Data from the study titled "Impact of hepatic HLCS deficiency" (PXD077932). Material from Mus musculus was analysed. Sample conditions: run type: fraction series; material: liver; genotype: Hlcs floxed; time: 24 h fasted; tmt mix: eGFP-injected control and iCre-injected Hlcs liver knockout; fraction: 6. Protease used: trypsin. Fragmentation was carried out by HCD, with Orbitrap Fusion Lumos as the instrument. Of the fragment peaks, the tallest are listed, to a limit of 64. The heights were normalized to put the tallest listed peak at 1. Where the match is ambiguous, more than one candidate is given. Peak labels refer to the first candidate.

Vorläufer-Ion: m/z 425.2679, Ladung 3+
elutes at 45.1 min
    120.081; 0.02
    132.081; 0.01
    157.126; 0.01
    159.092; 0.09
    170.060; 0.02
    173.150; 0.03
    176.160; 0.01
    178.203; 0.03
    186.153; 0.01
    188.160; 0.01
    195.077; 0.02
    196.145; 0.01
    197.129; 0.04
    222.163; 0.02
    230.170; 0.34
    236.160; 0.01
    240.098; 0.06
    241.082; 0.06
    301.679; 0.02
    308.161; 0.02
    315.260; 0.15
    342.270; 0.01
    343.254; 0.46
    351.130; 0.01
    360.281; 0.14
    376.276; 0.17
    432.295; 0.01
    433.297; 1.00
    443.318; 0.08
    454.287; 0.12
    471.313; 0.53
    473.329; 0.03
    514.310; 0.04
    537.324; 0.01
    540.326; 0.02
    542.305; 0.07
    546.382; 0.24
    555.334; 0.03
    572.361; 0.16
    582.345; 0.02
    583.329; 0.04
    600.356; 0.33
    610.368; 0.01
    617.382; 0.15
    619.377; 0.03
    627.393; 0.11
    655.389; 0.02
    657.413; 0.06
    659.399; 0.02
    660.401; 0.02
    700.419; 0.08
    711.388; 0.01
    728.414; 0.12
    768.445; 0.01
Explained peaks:
376.28: y1 +K[TMT6plex]
433.30: y2 +G
546.38: y3 +L
343.25: b1 +[TMT6plex]-L
471.31: b2 +Q
600.36: b3 +E
728.41: b4 +Q
657.41: y4-NH3
454.29: b2-NH3
582.35: b3-H2O
583.33: b3-NH3
711.39: b4-NH3
315.26: a1
443.32: a2
572.36: a3
700.42: a4
230.17: cleaved tag
Best match: [TMT6plex]-LQEQLGK[TMT6plex] (confidence 0.99)
Modified residues: a TMT 6/10/11-plex tag on the N-terminus and a TMT 6/10/11-plex tag on K7 | Elemental formula: C51[13C]8H102N12[15N]2O16 | Calculated mass: 1272.7807 Da | Error: +0.9 ppm | Intensity explained: 75% | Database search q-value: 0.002 | Source protein: Ribosome-binding protein 1 (Rrbp1, Q99PL5) | Precursor neutral mass: 1272.782 Da | Order taken from the database: none